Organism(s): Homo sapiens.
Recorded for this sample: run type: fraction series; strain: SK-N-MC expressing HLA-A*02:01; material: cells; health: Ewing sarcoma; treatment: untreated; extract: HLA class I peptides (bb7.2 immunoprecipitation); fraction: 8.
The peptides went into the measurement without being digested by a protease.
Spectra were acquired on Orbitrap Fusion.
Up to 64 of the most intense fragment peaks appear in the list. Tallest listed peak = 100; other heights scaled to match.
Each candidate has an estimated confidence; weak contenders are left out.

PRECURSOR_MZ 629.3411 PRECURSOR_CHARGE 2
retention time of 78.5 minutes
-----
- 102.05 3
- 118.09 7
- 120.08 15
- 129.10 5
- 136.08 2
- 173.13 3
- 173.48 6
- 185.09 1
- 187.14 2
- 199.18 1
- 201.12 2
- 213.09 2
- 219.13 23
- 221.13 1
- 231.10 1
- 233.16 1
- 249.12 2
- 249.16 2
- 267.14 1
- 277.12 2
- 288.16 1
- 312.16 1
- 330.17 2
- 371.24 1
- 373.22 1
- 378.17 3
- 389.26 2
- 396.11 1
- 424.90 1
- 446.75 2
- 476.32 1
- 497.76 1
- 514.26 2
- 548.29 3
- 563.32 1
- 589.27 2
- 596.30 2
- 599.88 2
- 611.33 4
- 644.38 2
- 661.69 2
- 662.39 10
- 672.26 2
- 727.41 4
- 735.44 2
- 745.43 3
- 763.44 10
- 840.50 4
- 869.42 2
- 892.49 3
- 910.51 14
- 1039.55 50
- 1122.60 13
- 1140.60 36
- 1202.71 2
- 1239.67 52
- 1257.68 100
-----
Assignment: KLFSSVTFETV
Estimated confidence: very strong, 99%
Molecular formula: C59H92N12O18
Share of listed intensity explained: 74%
Backbone bonds with an ion: 7 of 10
Organism: Homo sapiens
Assignments:
102.05 Imm-E
118.09 y1+
120.08 Imm-F
201.12 y2-H2O+
213.09 internal ET-H2O
219.13 y2+
221.13 internal TF-CO
231.10 internal ET
249.12 internal TF
277.12 internal FE
288.16 internal SVT
330.17 y3-H2O+
371.24 b3-H2O+
373.22 b7-H2O++
378.17 internal TFE
389.26 b3+
446.75 b8-H2O++
563.32 b5+
596.30 y5+
644.38 b6-H2O+
662.39 b6+
735.44 a7+
745.43 b7-H2O+
763.44 b7+
869.42 y8+
892.49 b8-H2O+
910.51 b8+
1039.55 b9+
1122.60 b10-H2O+
1140.60 b10+
1257.68 precursor+